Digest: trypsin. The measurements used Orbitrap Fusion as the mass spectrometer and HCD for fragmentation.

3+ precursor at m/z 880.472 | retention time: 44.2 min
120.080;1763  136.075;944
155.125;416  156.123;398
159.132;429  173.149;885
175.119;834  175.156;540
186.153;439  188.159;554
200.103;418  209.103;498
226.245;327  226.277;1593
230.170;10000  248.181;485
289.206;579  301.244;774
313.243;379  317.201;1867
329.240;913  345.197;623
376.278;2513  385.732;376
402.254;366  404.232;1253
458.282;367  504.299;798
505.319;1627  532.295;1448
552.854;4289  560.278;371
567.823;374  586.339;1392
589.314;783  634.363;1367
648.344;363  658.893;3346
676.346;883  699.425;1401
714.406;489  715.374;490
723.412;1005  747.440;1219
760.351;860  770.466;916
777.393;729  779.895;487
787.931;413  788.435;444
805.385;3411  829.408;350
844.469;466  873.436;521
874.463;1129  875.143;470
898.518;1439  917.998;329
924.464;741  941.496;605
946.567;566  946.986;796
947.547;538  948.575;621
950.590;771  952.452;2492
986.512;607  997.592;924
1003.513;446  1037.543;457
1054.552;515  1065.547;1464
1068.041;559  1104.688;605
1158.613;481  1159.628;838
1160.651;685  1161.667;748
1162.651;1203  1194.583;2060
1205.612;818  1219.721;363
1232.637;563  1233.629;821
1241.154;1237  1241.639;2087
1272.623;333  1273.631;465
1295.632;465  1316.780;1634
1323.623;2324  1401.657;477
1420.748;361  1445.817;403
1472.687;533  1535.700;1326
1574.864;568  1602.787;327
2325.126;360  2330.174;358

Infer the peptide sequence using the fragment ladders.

Precursor at m/z 880.472 and 3+, hence neutral mass 2638.394 Da.

y series from the C-terminal end, starting value H2O + H+ (19.018):
y1 376.278: +357.260 = K(+229.16)
y2 505.319: +129.041 = E
y3 634.363: +129.044 = E
y4 747.440: +113.077 = L/I
y5 1104.688: +357.248 = K(+229.16)
y6 1219.721: +115.033 = D
y7 1316.780: +97.059 = P
y8 1445.817: +129.037 = E
y9 1574.864: +129.047 = E
Delta (MH+ - last y): 1064.54 = residues left unassigned

b series read N-terminus first; origin at a proton (1.007):
b1 317.201: +316.194 = S with the terminal +229.16
b2 404.232: +87.031 = S
b3 532.295: +128.063 = Q
b4 589.314: +57.019 = G
b5 676.346: +87.032 = S
b6 805.385: +129.039 = E
b7 952.452: +147.067 = F
b8 1065.547: +113.095 = L/I
b9 1194.583: +129.036 = E
b10 1323.623: +129.040 = E
b12 1535.700: +212.077 = maybe D + P; order not shown

Assigned peptide [TMT6plex]-SSQGSEFLEEPDK[TMT6plex]LEEK[TMT6plex], theoretical mass 2638.395 Da. These steps cannot tell L from I.

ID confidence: almost certain, 99%
Peak identities:
  120.080 F immonium
  230.170 tag ion
  289.206 a(1)
  317.201 b(1)
  376.278 y(1)
  404.232 b(2)
  504.299 a(3)
  505.319 y(2)
  532.295 b(3)
  552.854 y(5)++
  589.314 b(4)
  634.363 y(3)
  658.893 y(7)++
  676.346 b(5)
  714.406 y(8)-H2O++
  723.412 y(8)++
  747.440 y(4)
  777.393 a(6)
  787.931 y(9)++
  788.435 y(9)++ 13C
  805.385 b(6)
  844.469 y(10)++
  874.463 parent-H2O+++
  917.998 y(11)++
  924.464 a(7)
  946.986 b(13)++
  952.452 b(7)
  1003.513 b(14)++
  1037.543 a(8)
  1054.552 y(14)++
  1065.547 b(8)
  1068.041 b(15)++
  1104.688 y(5)
  1194.583 b(9)
  1219.721 y(6)
  1295.632 a(10)
  1316.780 y(7)
  1323.623 b(10)
  1445.817 y(8)
  1535.700 b(12)
  1574.864 y(9)